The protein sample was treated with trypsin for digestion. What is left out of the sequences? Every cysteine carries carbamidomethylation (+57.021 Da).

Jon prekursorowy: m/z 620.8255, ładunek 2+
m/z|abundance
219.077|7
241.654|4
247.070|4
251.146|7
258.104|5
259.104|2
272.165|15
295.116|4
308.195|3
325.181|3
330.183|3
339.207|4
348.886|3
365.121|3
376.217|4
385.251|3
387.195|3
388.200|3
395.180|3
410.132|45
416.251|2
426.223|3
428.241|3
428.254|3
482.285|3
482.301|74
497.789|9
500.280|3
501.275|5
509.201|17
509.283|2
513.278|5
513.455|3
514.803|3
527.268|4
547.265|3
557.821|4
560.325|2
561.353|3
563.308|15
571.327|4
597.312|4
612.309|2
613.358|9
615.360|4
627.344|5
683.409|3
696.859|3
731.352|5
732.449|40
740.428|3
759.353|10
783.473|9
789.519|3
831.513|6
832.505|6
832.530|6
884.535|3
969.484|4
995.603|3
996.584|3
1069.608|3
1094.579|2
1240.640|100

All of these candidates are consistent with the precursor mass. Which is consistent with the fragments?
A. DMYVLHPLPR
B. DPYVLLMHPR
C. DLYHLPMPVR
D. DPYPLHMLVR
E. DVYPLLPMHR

A
The number of matched b and y ions is 10 for A, 2 for B, 1 for C, 1 for D and 1 for E.

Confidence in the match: 99%
Fragment annotation: 219.077 a(2), 247.070 b(2), 251.146 int. LH, 272.165 y(2), 308.195 int. PLP, 376.217 int. YVL, 385.251 y(3), 410.132 b(3), 416.251 y(7)++, 482.301 y(4), 497.789 y(8)++, 509.201 b(4), 513.278 int. YVLH, 563.308 y(9)++, 612.309 parent-NH3++, 731.352 a(6), 732.449 y(6), 759.353 b(6), 831.513 y(7), 969.484 b(8), 1240.640 parent